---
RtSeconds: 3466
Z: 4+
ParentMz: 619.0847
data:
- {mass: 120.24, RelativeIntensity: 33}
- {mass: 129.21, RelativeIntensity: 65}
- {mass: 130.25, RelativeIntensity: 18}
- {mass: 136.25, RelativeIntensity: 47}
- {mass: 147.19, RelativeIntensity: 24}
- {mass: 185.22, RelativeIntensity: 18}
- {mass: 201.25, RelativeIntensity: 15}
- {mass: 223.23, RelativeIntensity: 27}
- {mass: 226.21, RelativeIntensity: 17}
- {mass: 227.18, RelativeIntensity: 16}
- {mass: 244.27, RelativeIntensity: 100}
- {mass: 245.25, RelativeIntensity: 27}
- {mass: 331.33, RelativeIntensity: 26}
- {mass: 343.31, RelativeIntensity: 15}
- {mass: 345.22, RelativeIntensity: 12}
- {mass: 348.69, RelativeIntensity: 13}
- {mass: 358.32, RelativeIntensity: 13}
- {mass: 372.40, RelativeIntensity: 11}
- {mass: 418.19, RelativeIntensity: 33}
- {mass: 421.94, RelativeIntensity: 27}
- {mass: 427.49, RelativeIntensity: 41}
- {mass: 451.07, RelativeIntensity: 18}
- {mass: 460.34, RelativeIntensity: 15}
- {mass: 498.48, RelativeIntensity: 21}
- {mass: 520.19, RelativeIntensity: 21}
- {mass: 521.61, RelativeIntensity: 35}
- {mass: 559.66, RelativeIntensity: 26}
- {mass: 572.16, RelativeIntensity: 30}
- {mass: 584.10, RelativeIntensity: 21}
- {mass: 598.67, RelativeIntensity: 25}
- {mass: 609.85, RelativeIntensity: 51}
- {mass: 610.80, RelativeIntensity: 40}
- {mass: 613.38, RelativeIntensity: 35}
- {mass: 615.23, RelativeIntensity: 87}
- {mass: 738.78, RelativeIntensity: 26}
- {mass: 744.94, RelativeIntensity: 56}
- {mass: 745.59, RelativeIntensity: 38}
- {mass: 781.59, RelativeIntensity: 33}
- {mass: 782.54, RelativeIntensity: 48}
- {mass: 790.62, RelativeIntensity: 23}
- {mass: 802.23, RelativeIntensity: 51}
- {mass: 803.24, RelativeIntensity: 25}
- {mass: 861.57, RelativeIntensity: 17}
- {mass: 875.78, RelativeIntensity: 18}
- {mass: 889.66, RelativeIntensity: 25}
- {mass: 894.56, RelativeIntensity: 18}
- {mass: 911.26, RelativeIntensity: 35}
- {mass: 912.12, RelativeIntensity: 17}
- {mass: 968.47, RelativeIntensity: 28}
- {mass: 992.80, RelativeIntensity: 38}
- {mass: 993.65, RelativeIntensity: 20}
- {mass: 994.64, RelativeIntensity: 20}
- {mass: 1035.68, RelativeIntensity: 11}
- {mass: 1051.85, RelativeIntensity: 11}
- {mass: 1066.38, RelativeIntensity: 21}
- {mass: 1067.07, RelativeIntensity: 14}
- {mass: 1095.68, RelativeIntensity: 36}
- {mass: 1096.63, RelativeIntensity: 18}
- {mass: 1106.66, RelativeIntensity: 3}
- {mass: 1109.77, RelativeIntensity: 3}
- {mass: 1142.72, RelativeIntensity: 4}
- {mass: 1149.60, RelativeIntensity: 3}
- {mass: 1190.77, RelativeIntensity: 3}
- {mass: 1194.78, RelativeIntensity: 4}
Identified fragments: y2 = 244.27 | y1-H2O = 129.21 | y21(3+) = 744.94 | y22(3+) = 782.54 | Y immonium = 136.25 | b12(3+) = 427.49 | b19(2+) = 992.80 | y10 = 1095.68 | b18(2+) = 911.26 | F immonium = 120.24 | y7 = 781.59 | b11(2+) = 572.16 | y17(2+) = 889.66 | y1 = 147.19 | b15(2+) = 790.62 | b14(3+) = 498.48 | b20(2+) = 1066.38 | b8(2+) = 451.07 | y10 13C = 1096.63 | y8 = 894.56 | b17(2+) = 875.78 | y2-H2O = 226.21 | y3 = 343.31 | b6(2+) = 348.69 | b11 = 1142.72 | y11 = 1194.78 | b21-H2O(2+) = 1106.66
Top candidate: KIIGFHGFAGNHVNSIGAYFVPK
How sure: 99%
Modifications: none
Molecular formula: C118H173N31O28
Calculated monoisotopic mass: 2472.3066 Da
Explained intensity: 48%
Bonds covered: 16 of 22
From protein: Jacalin-related lectin 34 (JAL34, O04310)
Residues: 374-396
Measured neutral mass: 2472.310 Da

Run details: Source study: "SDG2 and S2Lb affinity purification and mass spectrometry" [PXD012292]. Taxonomy: Arabidopsis thaliana. Sample conditions: material: seedlings; time: 10 days old. Peptides were produced with trypsin as the protease. Spectra from Orbitrap Fusion. The fragment scans are low resolution (about ±0.5 m/z).